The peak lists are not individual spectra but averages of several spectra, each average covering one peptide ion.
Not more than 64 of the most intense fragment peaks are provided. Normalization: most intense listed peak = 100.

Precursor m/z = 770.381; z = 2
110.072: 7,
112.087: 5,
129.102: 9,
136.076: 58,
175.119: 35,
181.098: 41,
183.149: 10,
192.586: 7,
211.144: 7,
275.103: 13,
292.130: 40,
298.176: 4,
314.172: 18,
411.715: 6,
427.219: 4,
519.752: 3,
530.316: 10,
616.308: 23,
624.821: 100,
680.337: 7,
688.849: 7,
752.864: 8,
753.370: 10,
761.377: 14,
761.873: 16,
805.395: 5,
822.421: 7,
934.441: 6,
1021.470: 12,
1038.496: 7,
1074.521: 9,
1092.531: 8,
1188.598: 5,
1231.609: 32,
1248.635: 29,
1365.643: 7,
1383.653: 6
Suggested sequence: YQPLSEYEAQRR
Match probability: 99%
Other contenders: none
Chemical formula: C67H102N20O22
Calculated mass: 1538.7478 Da
Cleavages seen: 6 of 11
Source protein: DNA gyrase subunit A (gyrA, P0AES4)
Species: Escherichia coli
Labelled peaks: [(175.119, "y1"), (530.316, "y4"), (822.421, "y6"), (411.715, "y6++"), (1038.496, "y8"), (519.752, "y8++"), (1248.635, "y10"), (624.821, "y10++"), (688.849, "y11++"), (292.130, "b2"), (1365.643, "b11"), (805.395, "y6-NH3"), (934.441, "y7-NH3"), (1021.470, "y8-NH3"), (1231.609, "y10-NH3"), (616.308, "y10-NH3++"), (680.337, "y11-NH3++"), (275.103, "b2-NH3"), (761.377, "prec-H2O++"), (761.873, "prec-NH3++"), (183.149, "internal PL-CO"), (211.144, "internal PL"), (298.176, "internal PLS"), (427.219, "internal PLSE"), (112.087, "imm(R-NH3)"), (136.076, "imm(Y)")]

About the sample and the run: Material from Escherichia coli was analysed. The data were collected using HCD fragmentation.